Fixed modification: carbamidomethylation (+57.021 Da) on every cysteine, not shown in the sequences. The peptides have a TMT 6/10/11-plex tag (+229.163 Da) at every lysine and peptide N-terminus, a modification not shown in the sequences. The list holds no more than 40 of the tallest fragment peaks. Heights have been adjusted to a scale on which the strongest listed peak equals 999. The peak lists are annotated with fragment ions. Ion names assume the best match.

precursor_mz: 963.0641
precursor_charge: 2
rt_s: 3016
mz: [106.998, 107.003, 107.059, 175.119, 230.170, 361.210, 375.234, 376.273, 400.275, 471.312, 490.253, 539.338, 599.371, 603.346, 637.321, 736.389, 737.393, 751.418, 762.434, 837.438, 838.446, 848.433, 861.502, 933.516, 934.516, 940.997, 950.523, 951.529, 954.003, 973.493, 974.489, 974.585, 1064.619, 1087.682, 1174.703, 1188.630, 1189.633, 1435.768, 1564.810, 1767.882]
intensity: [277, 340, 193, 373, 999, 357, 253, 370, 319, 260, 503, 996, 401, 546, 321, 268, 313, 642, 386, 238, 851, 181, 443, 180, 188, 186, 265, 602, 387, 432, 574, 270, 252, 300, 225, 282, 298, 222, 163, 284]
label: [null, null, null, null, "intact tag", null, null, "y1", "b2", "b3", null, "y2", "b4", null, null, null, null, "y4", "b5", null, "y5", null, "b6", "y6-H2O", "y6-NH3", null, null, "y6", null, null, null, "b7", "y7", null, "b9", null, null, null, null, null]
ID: GIAQYVLLSPDYK [secure]
Molecular formula: C85[13C]8H147N17[15N]2O24 | Theoretical neutral mass: 1924.1075 Da | Error: +3.2 ppm | Backbone bonds with an ion: 10 of 12 | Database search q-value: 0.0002 | Neutral mass: 1924.114 Da
Another precursor seems to contribute: MEFVTLPGTDVELSR, 2+, precursor 962.01. Ions: 175.119 -> y1; 375.234 -> y3; 490.253 -> b2; 603.346 -> y5; 637.321 -> b3; 736.389 -> b4; 837.438 -> b5; 950.523 -> b6; 973.493 -> y9

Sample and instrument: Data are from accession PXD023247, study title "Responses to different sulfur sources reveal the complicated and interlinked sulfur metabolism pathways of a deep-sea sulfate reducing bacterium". In terms of species, the sample is from Oceanidesulfovibrio marinus. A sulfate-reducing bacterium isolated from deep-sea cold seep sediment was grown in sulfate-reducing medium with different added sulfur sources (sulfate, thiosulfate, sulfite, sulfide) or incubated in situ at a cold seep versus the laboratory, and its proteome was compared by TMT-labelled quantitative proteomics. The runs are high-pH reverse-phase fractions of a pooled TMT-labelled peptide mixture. Sample conditions: run type: fraction series; strain: CS1; material: cells. The digesting enzyme was trypsin. The spectra come from Q Exactive Plus, and fragmentation was by HCD.